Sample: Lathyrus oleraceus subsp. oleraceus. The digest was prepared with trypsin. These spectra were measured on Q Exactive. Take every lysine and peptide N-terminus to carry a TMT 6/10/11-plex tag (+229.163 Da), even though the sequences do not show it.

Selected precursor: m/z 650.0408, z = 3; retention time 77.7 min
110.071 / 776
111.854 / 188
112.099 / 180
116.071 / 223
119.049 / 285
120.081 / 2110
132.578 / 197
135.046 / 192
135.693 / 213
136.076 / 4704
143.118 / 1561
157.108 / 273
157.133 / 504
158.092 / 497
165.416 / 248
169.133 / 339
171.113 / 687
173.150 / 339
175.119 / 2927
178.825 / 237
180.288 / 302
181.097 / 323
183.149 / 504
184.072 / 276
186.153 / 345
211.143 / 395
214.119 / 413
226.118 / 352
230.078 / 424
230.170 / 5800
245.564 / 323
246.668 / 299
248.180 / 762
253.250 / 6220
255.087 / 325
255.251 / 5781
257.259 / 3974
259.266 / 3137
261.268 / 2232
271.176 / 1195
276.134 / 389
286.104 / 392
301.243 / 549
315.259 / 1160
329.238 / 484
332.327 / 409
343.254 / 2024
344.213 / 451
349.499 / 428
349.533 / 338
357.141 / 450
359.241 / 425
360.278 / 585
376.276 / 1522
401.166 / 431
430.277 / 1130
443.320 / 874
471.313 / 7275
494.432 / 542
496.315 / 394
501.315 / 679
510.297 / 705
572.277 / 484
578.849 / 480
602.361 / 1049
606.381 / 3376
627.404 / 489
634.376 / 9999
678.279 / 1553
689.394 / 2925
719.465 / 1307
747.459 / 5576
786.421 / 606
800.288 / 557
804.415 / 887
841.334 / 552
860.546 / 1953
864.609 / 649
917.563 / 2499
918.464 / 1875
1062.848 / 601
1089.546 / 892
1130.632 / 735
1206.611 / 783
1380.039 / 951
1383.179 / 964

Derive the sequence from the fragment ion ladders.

Precursor record: m/z 650.0408 | charge 3+ | neutral mass 1947.101 Da.

y-ion series, C-terminus onward, starting at 19.018 (water plus a proton):
y1 175.119: +156.101 = R
y3 359.241: +184.122 = possibly A + L/I (order not shown)
y4 430.277: +71.036 = A
y5 501.315: +71.038 = A
y6 602.361: +101.046 = T
y7 689.394: +87.033 = S
y8 804.415: +115.021 = D
y9 918.464: +114.049 = N
Beyond the last y ion, up to the whole peptide (MH+): 1029.64 = a gap (residues unknown)

b ladder (N-terminus first), start = proton (1.007):
b1 343.254: +342.247 = L/I with the terminal +229.16
b2 471.313: +128.059 = Q
b3 634.376: +163.063 = Y
b4 747.459: +113.083 = L/I
b5 860.546: +113.087 = L/I
b6 917.563: +57.017 = G

Joining the ladders at b 917.563 and y 918.464: 113.09 = L/I

These steps get as far as LQYLLGLNDSTAA[184.122]R, leaving the gaps open. Leu and Ile weigh the same, so both are written L.

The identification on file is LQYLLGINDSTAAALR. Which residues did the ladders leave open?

184.122: AL, 184.121 by calculation
Whole peptide: calculated 1947.099 Da, measured 1947.101.

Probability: 0.99
Peak identities: 136.076: imm Y, 143.118: int LG-CO, 157.108: y1-H2O, 158.092: y1-NH3, 171.113: int LG, 175.119: y1, 214.119: int AAA, 230.078: int ND, 230.170: tag ion, 271.176: y2-NH3, 315.259: a1, 343.254: b1, 359.241: y3, 430.277: y4, 443.320: a2, 471.313: b2, 501.315: y5, 602.361: y6, 606.381: a3, 634.376: b3, 689.394: y7, 719.465: a4, 747.459: b4, 804.415: y8, 860.546: b5, 917.563: b6, 918.464: y9